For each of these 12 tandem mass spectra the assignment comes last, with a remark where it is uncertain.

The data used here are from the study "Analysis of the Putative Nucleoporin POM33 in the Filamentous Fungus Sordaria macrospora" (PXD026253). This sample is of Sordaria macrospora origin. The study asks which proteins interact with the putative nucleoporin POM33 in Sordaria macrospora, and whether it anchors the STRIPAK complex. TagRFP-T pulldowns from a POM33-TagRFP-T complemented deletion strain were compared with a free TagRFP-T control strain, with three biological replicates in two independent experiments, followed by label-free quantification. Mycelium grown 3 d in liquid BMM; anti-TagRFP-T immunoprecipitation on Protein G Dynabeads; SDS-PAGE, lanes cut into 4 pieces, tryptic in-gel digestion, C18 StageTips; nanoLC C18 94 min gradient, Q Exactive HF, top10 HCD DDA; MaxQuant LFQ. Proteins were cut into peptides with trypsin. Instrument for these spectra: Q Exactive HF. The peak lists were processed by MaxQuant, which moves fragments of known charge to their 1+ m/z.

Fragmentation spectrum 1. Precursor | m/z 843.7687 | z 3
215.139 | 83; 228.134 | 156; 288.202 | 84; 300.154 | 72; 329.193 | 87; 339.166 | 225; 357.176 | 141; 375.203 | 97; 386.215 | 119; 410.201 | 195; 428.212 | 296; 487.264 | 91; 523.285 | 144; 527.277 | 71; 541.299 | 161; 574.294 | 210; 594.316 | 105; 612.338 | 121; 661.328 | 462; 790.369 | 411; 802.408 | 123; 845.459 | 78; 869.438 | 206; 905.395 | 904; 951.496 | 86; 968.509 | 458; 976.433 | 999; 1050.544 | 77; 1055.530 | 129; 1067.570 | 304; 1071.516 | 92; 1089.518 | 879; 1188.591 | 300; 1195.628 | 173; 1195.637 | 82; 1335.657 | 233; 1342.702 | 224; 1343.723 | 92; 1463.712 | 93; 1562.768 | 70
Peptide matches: no peptide assigned

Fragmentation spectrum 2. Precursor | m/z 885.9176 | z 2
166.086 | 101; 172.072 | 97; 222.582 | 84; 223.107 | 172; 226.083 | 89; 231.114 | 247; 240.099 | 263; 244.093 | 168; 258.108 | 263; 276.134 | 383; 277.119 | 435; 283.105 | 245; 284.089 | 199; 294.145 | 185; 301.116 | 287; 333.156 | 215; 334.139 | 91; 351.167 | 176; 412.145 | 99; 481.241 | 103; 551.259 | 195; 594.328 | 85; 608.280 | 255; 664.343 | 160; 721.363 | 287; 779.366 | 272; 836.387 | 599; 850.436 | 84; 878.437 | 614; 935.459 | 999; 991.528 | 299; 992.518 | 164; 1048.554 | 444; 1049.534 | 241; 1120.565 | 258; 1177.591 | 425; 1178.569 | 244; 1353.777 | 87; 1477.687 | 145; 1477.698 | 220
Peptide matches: none found

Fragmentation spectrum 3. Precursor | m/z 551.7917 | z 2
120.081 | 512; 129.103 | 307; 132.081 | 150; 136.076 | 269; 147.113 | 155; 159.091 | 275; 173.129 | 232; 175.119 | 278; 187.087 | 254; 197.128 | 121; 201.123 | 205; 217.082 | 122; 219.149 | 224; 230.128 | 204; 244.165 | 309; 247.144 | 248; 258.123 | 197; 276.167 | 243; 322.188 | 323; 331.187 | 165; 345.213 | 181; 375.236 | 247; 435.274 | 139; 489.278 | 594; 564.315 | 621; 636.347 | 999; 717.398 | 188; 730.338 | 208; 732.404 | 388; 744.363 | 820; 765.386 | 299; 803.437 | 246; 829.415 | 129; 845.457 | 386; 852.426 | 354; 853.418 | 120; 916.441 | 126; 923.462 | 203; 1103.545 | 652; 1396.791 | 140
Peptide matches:
  AWQC[+57.0215]VLTPK - 80%
Peak labels:
120.081 | 512 [?]; 129.103 | 307 [y1-H2O]; 132.081 | 150 [?]; 136.076 | 269 [?]; 147.113 | 155 [y1]; 159.091 | 275 [imm. W]; 173.129 | 232 [?]; 175.119 | 278 [?]; 187.087 | 254 [?]; 197.128 | 121 [?]; 201.123 | 205 [?]; 217.082 | 122 [?]; 219.149 | 224 [?]; 230.128 | 204 [a2]; 244.165 | 309 [y2]; 247.144 | 248 [?]; 258.123 | 197 [b2]; 276.167 | 243 [?]; 322.188 | 323 [?]; 331.187 | 165 [?]; 345.213 | 181 [y3]; 375.236 | 247 [?]; 435.274 | 139 [?]; 489.278 | 594 [?]; 564.315 | 621 [?]; 636.347 | 999 [?]; 717.398 | 188 [y6]; 730.338 | 208 [?]; 732.404 | 388 [?]; 744.363 | 820 [?]; 765.386 | 299 [?]; 803.437 | 246 [?]; 829.415 | 129 [?]; 845.457 | 386 [y7]; 852.426 | 354 [?]; 853.418 | 120 [?]; 916.441 | 126 [?]; 923.462 | 203 [?]; 1103.545 | 652 [?]; 1396.791 | 140 [?]

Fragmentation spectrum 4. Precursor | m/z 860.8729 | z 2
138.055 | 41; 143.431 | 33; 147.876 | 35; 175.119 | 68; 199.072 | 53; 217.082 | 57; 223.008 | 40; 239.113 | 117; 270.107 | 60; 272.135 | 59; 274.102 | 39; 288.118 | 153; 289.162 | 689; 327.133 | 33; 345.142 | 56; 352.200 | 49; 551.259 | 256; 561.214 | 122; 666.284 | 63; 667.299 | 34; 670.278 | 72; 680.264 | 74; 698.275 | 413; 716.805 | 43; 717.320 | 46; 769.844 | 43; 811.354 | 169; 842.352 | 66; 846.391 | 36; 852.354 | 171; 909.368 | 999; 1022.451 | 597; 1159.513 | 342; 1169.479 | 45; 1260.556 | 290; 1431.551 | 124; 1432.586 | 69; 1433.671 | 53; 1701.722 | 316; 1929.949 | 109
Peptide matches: unknown

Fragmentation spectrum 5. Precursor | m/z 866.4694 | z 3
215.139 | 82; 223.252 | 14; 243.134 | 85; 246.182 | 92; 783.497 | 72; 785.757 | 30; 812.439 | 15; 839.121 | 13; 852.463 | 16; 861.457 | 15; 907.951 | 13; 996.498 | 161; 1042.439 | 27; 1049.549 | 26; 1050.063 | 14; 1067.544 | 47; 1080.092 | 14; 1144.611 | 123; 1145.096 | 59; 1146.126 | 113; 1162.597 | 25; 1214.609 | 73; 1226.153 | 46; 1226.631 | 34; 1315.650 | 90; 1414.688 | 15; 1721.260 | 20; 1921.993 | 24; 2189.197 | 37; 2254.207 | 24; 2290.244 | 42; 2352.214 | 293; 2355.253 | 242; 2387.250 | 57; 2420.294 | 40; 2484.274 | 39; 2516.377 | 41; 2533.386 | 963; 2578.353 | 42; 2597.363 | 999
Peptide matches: unassigned

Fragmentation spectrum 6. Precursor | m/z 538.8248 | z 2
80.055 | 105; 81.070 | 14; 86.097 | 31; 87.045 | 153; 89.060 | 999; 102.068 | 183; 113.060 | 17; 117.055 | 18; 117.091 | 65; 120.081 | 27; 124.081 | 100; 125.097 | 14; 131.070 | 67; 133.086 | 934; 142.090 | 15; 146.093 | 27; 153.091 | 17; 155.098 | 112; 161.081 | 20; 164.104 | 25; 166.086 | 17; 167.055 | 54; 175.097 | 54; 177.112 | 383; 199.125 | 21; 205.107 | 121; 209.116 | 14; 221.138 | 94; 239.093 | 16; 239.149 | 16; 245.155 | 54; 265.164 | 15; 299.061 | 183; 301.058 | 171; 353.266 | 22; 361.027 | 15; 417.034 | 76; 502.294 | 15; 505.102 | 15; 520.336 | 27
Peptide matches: no peptide assigned

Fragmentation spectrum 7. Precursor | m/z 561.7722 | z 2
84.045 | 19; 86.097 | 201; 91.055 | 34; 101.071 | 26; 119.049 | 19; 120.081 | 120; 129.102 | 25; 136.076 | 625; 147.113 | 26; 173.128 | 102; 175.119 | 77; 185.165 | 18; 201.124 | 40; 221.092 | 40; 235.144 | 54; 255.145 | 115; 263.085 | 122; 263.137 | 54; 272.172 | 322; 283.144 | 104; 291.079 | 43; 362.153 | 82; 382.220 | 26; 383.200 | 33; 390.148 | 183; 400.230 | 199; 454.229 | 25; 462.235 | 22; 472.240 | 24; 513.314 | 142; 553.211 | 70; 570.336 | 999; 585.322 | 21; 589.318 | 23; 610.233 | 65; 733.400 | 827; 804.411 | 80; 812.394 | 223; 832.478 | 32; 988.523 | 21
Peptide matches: none found

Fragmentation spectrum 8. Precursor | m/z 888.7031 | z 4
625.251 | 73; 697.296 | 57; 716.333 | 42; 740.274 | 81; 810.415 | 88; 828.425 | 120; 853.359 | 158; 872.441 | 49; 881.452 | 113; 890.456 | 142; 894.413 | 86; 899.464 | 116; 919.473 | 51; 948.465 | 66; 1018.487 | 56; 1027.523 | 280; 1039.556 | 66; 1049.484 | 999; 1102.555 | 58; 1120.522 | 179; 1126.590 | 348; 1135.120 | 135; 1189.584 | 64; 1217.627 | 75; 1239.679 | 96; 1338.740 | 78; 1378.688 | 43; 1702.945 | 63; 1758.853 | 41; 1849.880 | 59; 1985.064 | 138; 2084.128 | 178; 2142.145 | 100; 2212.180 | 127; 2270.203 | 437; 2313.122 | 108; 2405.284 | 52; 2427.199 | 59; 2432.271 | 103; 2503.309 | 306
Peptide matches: no confident match

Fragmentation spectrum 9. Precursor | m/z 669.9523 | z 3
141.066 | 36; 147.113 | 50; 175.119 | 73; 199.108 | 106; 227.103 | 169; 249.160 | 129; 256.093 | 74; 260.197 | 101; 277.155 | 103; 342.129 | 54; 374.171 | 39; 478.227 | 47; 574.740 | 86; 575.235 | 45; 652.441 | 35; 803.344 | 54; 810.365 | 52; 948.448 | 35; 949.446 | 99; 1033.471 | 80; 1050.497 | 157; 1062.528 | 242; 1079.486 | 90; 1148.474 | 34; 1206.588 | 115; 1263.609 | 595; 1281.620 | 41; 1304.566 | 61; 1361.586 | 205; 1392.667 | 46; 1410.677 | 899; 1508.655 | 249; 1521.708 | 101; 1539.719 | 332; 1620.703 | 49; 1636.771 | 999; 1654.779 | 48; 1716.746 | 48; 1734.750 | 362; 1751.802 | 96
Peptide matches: not identified

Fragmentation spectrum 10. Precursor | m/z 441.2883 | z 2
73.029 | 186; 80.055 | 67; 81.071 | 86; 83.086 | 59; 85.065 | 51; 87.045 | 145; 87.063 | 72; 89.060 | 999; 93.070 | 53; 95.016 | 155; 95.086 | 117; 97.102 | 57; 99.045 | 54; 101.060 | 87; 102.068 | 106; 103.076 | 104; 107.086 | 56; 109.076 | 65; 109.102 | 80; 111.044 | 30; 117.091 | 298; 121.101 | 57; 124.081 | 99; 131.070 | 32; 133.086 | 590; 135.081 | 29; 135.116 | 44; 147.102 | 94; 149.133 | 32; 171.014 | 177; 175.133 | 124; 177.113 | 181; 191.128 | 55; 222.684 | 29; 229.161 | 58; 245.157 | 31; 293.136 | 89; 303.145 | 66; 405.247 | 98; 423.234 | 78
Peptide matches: no peptide assigned

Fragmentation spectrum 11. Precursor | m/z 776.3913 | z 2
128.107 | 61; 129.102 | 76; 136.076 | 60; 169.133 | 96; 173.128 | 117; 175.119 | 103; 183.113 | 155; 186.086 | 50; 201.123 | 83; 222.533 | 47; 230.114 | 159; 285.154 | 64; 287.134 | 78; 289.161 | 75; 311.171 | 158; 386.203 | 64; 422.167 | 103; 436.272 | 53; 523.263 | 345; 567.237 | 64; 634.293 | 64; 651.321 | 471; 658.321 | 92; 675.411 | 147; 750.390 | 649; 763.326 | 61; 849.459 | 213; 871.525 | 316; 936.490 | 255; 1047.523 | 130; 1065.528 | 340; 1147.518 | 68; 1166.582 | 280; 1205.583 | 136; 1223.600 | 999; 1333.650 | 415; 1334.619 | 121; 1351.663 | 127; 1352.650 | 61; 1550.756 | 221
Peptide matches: unidentified

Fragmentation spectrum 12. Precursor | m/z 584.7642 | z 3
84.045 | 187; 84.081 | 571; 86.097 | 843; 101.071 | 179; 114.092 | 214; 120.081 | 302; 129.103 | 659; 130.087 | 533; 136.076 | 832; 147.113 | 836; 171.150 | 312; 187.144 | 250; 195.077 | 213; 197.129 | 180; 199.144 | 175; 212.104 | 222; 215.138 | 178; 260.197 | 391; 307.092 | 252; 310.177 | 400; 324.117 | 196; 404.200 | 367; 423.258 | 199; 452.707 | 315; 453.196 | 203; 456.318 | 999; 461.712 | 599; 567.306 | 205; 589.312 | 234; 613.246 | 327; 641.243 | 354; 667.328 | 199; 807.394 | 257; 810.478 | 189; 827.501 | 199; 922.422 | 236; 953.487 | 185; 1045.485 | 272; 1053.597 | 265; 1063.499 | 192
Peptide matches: unassigned